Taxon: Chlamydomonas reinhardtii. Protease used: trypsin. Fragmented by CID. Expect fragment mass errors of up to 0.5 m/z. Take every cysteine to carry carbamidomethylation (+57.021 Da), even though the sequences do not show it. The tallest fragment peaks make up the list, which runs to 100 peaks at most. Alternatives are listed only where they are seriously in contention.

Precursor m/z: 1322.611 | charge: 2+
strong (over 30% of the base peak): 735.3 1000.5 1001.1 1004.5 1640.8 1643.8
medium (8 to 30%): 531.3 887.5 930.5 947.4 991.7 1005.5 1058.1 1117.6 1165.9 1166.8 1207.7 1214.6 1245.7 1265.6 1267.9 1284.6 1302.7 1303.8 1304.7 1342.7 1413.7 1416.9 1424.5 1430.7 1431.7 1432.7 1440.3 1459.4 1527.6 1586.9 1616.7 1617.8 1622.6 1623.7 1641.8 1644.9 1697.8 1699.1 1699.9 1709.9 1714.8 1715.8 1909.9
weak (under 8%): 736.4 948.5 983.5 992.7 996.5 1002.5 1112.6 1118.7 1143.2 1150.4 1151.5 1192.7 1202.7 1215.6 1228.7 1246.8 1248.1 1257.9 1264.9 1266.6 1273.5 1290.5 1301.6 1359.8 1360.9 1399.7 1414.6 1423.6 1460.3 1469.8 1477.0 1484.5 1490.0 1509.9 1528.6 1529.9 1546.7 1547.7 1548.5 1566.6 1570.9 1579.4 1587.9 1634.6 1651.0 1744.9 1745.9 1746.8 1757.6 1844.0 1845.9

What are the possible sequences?
TEEGLDPGMAGGVQGQIGPDGFPCVR
ID confidence: near certain
Lower-ranked matches: n/a

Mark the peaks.
531.3 y4, 735.3 y6, 736.4 y6 isotope, 930.5 b9, 947.4 y8, 948.5 y8 isotope, 983.5 b10-H2O, 1000.5 y20²⁺, 1004.5 y9, 1005.5 y9 isotope, 1058.1 y21²⁺, 1117.6 y10, 1118.7 y10 isotope, 1143.2 y23²⁺, 1207.7 y24²⁺, 1214.6 b13, 1215.6 b13 isotope, 1245.7 y11, 1246.8 y11 isotope, 1284.6 y12-H2O, 1302.7 y12, 1303.8 y12 isotope, 1342.7 b14, 1399.7 b15, 1413.7 y13-NH3, 1414.6 y13-NH3 isotope, 1430.7 y13, 1431.7 y13 isotope, 1527.6 b16, 1528.6 b16 isotope, 1529.9 y14, 1586.9 y15, 1587.9 y15 isotope, 1640.8 b17, 1641.8 b17 isotope, 1643.8 y16, 1644.9 y16 isotope, 1697.8 b18, 1714.8 y17, 1715.8 y17 isotope, 1845.9 y18, 1909.9 b20

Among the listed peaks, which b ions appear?
b9, b13, b14, b15, b16, b17, b18 and b20.

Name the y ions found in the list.
y4, y6, y8, y9, y10, y11, y12, y13, y14, y15, y16, y17, y18, y20, y21, y23 and y24.

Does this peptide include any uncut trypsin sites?
None.

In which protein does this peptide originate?
RRM domain-containing protein (CHLRE_17g741850v5, A8JE98), residues 6 to 31.